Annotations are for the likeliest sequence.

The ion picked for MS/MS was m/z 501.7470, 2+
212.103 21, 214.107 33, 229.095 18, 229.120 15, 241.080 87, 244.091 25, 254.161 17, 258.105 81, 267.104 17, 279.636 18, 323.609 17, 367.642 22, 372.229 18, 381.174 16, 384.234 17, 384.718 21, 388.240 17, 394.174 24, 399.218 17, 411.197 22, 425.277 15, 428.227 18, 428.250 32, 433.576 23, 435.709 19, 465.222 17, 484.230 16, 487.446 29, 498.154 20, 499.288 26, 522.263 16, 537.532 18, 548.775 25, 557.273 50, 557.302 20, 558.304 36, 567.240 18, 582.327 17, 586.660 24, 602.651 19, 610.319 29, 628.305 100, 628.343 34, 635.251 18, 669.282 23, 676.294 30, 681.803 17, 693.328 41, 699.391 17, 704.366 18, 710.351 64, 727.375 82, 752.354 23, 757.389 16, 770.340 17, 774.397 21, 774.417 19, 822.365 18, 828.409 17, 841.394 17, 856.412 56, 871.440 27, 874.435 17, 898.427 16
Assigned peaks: 229.095 b2; 258.105 y2-H2O; 411.197 b4-NH3; 428.227 b4; 428.250 int. KEAV; 557.273 b5; 628.305 b6; 710.351 b7-NH3; 727.375 b7; 774.397 y7; 856.412 b8
Possible peptides: {"NNAKEAVEQ": "99%"}
Molecular formula: C40H67N13O17; Theoretical neutral mass: 1001.4778 Da; Error: +1.7 ppm; Matched intensity: 32%; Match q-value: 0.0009; Species: Mus musculus; Precursor neutral mass: 1001.479 Da

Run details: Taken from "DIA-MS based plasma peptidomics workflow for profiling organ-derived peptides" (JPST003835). The sample was taken from Mus musculus. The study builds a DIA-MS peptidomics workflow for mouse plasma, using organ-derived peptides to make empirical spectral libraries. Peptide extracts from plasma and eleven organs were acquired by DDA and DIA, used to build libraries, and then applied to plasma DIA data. Recorded for this sample: material: plasma; extract: endogenous peptide extract. These peptides were analyzed without prior protease digestion. Acquired on timsTOF HT.